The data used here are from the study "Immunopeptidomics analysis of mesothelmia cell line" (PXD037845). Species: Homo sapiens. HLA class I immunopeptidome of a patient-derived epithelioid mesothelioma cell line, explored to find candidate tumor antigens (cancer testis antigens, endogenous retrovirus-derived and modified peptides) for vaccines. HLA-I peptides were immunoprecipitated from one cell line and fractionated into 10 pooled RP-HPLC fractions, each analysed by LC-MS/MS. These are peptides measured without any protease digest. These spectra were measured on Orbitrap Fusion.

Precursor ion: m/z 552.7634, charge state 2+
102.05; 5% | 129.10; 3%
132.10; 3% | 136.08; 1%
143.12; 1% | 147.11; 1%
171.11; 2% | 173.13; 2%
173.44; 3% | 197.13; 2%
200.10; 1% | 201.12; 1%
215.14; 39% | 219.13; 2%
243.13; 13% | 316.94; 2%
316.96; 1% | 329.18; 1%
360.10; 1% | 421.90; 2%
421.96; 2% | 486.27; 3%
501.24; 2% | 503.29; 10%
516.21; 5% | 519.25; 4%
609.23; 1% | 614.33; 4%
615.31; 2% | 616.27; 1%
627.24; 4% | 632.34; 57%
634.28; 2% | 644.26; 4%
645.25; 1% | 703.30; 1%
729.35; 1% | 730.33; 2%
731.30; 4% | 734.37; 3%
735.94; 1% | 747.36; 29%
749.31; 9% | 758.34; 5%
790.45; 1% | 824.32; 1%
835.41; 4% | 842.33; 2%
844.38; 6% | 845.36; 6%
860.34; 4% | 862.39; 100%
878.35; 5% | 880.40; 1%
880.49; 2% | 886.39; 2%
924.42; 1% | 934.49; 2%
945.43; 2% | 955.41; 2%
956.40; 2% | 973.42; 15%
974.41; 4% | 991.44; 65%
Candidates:
  LEDDERQSI - 99%
Mods: none; Calculated mass: 1103.5095 Da; Precursor error: +2.5 ppm; Explained intensity: 83%; From protein: Mediator of RNA polymerase II transcription subunit 15 (MED15, Q96RN5); Location: 666-674; Protein's organism: Homo sapiens; Measured neutral mass: 1103.512 Da; Residues whose order the peaks leave open: none
Identified fragments:
132.10  y1
219.13  y2
503.29  y4
632.34  y5
747.36  y6
862.39  y7
991.44  y8
243.13  b2
758.34  b6
886.39  b7
973.42  b8
201.12  y2-H2O
329.18  y3-H2O
486.27  y4-NH3
614.33  y5-H2O
615.31  y5-NH3
729.35  y6-H2O
730.33  y6-NH3
844.38  y7-H2O
845.36  y7-NH3
974.41  y8-NH3
955.41  b8-H2O
956.40  b8-NH3
215.14  a2
945.43  a8
360.10  int EDD
501.24  int ERQS
516.21  int DDER
102.05  imm E